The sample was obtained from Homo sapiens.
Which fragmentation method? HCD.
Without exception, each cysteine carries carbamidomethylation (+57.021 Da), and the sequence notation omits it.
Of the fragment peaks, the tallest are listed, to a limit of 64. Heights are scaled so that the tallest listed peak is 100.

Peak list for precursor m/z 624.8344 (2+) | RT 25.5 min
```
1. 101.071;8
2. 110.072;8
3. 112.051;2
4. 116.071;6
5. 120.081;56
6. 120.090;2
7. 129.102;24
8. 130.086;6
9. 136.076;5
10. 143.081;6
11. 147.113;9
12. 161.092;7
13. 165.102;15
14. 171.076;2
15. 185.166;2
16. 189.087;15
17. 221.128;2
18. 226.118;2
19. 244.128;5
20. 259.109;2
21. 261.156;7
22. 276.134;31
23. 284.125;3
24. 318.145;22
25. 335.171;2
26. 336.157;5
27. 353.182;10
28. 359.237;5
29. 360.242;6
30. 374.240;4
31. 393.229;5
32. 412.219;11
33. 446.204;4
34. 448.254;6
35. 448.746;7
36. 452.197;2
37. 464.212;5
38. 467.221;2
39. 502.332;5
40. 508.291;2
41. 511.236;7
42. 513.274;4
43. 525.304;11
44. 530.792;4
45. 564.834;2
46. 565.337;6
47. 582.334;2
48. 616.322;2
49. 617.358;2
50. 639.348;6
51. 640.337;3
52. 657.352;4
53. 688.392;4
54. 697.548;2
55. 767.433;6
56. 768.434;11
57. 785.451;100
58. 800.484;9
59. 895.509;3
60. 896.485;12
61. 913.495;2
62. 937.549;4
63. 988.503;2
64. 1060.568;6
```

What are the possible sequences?
STFQPAN[Deamidated]KLNK
Confidence: very high, 99%
Alternative assignments: none close

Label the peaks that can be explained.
[(147.113, "y1"), (261.156, "y2"), (374.240, "y3"), (502.332, "y4"), (617.358, "y5"), (688.392, "y6"), (785.451, "y7"), (393.229, "y7++"), (913.495, "y8"), (1060.568, "y9"), (530.792, "y9++"), (189.087, "b2"), (336.157, "b3"), (464.212, "b4"), (988.503, "b9"), (129.102, "y1-H2O"), (130.086, "y1-NH3"), (244.128, "y2-NH3"), (768.434, "y7-NH3"), (896.485, "y8-NH3"), (448.746, "y8-NH3++"), (171.076, "b2-H2O"), (318.145, "b3-H2O"), (446.204, "b4-H2O"), (161.092, "a2"), (616.322, "parent-NH3++"), (226.118, "int QP"), (276.134, "int FQ"), (284.125, "int PAN[Deamidated]"), (412.219, "int PAN[Deamidated]K"), (525.304, "int PAN[Deamidated]KL"), (639.348, "int PAN[Deamidated]KLN"), (101.071, "immonium Q"), (120.081, "immonium F")]